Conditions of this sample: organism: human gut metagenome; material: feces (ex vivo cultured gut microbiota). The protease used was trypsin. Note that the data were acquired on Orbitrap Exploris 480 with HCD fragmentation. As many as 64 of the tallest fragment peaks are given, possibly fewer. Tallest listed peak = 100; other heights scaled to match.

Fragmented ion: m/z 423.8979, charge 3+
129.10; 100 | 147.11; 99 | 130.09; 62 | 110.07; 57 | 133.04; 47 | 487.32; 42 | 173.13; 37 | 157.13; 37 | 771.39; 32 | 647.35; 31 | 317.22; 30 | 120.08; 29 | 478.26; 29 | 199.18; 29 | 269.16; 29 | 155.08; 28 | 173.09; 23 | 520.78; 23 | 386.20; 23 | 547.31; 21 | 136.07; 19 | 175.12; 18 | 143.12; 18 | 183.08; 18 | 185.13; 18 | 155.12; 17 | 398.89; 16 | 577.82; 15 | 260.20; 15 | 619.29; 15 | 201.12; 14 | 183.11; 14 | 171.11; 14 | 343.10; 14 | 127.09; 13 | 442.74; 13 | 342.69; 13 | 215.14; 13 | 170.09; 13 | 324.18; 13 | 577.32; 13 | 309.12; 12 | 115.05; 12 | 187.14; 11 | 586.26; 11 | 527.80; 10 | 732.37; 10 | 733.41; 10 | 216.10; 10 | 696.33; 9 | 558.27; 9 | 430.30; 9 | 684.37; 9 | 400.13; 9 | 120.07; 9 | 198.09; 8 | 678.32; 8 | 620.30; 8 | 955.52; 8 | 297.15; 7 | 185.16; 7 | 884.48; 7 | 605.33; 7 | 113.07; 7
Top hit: GGTVALSHDATIK, probability 0.99
Elemental formula: C54H92N16O19; Calculated mass: 1268.6725 Da; Explained intensity: 40%; Bond coverage: 9 of 12; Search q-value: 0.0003; Order not shown by the fragments: D9-T11
Peak annotations:
110.07: H immonium
115.05: b2
129.10: y1-H2O
130.09: y1-NH3
147.11: y1
198.09: b3-H2O
216.10: b3
260.20: y2
297.15: b4-H2O
342.69: y6++
386.20: b5
442.74: y8++
478.26: y9++
527.80: y10++
547.31: y5
684.37: y6
771.39: y7
884.48: y8
955.52: y9